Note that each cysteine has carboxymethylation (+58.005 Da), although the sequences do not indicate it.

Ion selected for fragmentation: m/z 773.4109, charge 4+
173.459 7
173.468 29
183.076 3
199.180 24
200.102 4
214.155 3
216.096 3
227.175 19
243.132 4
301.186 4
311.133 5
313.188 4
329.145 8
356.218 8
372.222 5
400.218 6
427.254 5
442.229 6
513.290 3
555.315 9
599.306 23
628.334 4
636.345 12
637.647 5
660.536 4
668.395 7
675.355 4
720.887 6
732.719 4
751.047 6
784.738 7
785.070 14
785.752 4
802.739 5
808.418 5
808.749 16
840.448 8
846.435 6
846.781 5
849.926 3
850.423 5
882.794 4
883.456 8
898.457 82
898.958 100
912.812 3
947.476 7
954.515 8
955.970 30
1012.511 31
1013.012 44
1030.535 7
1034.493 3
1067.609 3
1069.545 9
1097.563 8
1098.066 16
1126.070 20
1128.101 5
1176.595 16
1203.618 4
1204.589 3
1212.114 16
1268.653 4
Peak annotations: y5 = 636.345; y12 2+ = 720.887; y14 2+ = 849.926; y15 2+ = 898.457; y15 3+ = 599.306; y16 2+ = 955.970; y16 3+ = 637.647; y17 2+ = 1012.511; y19 2+ = 1097.563; y20 2+ = 1126.070; y20 3+ = 751.047; y21 2+ = 1176.595; y21 3+ = 784.738; y22 2+ = 1212.114; y22 3+ = 808.418; y23 2+ = 1268.653; b2 = 227.175; b3 = 356.218; b4 = 427.254; b5 = 555.315; b6 = 668.395; b10 = 954.515; b11 = 1067.609; y22-NH3 2+ = 1203.618; a2 = 199.180; internal AQ = 200.102; internal TGG = 216.096; internal LE = 243.132; internal EAQ-H2O = 311.133; internal AQI = 313.188; internal EAQ = 329.145; internal LEAQ = 442.229; y21 3+ 13C = 785.070; y14 2+ 13C = 850.423; y15 2+ 13C = 898.958; y17 2+ 13C = 1013.012; y19 2+ 13C = 1098.066
Proposed peptide: LLEAQIATGGIIDPEESHRLPVDVAYQR (0.99)
Modified residues: none | Formula: C136H220N38O44 | Precursor error: -0.0 ppm | Cleavages seen: 15 of 27 | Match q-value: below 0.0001 | Measured neutral mass: 3089.614 Da | Residues the ladder does not order: S17-D23, V24-R28

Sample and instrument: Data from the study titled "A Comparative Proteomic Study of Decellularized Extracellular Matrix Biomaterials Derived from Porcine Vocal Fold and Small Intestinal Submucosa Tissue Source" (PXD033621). Sample: Sus scrofa. Sample conditions: material: vocal fold; treatment: decellularized. Enzyme: trypsin. For these measurements the instrument was Orbitrap Fusion.